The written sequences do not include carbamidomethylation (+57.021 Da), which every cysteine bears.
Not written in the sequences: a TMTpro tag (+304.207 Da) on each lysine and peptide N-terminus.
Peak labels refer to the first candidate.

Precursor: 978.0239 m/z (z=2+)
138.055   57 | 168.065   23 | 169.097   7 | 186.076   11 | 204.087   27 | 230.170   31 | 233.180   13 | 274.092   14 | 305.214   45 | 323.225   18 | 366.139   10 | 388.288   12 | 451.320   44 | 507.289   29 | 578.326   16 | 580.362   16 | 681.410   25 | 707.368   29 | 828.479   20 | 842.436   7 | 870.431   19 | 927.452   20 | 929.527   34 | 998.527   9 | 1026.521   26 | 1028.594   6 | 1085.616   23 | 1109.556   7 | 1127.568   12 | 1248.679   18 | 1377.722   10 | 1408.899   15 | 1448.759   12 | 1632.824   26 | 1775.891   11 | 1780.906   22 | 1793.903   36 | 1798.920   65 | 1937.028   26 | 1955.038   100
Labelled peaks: 451.320: y1+, 580.362: y2+, 681.410: y3+, 828.479: y4+, 929.527: y5+, 1028.594: y6+, 1085.616: y7+, 1248.679: y8+, 1377.722: y9+, 1448.759: y10+, 507.289: b1+, 578.326: b2+, 707.368: b3+, 870.431: b4+, 927.452: b5+, 1026.521: b6+, 1127.568: b7+, 1109.556: b7-H2O+, 842.436: a4+, 998.527: a6+, 1955.038: parent+, 305.214: whole tag
Assignment: W(ox)AEYGVTFTEK [high]
Formula: C79[13C]14H137N15[15N]4O26
Calculated mass: 1954.0333 Da
Mass error: -0.0 ppm
Protein match: Non-selective voltage-gated ion channel VDAC2 (VDAC2, A0A9F2WI89)
Position in protein: 78-88
Species: Python bivittatus
Order taken from the database: none

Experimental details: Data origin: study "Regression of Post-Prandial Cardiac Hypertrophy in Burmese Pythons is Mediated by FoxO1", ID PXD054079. Derived from Python bivittatus. Conditions of this sample: material: heart ventricle tissue; mixed: pooled feeding timepoints (TMT multiplex). Digestion enzyme: trypsin. Recorded on Q Exactive HF-X. These are deconvoluted peaks, so an ion of higher charge, the precursor included, can appear at its 1+ m/z.